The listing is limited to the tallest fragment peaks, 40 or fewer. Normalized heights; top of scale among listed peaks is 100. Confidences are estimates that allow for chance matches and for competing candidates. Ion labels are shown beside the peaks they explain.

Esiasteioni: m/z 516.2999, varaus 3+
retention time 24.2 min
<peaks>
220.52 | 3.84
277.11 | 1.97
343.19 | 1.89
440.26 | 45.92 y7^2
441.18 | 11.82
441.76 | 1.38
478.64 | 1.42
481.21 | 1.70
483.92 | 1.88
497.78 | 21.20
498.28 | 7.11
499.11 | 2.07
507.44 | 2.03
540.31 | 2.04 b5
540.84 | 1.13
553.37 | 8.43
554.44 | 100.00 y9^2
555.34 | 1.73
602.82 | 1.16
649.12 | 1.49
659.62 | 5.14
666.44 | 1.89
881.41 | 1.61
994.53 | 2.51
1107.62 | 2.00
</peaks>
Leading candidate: ILPDTQRHVKSPR (30%) or TGPALLSVRKFTEK (25%) or other (45%)
More than one sequence is compatible with the scan.
Precursor neutral mass: 1545.878 Da

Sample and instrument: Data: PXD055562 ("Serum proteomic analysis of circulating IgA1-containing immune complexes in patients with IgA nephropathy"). The biological source of the sample is Homo sapiens. The digestion used trypsin. The peptides were measured on LTQ Orbitrap Velos. The fragment scans are low resolution (about ±0.5 m/z).